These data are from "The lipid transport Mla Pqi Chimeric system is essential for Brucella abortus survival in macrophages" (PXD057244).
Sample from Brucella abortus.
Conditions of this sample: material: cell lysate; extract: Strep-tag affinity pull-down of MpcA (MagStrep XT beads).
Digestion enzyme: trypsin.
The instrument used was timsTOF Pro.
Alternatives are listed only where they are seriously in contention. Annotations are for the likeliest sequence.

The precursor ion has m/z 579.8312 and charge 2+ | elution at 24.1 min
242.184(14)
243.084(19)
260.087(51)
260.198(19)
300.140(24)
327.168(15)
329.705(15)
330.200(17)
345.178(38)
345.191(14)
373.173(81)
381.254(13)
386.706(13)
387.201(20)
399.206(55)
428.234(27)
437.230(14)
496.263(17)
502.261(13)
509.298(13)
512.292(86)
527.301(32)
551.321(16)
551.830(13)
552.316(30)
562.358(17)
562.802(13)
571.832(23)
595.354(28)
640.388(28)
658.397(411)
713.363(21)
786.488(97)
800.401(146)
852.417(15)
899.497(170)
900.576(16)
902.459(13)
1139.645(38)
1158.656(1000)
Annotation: 260.198 = y2 +IK; 658.397 = y6; 329.705 = y6(2+); 786.488 = y7 +K; 551.321 = y10(2+) +SDL; 260.087 = b3 +GSD; 373.173 = b4 +L; 800.401 = b8; 345.178 = a4; 1158.656 = precursor; 300.140 = int. PAM; 399.206 = int. PAMV; 428.234 = int. KPAM; 512.292 = int. PAMVI
Possible peptides:
1. GSDLKPAMVIK 99%
Precursor mass error: +0.0 ppm
Explained intensity: 76%
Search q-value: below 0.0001
Source protein: DNA-directed RNA polymerase subunit beta' (rpoC, Q57CP9)
Protein's organism: Brucella abortus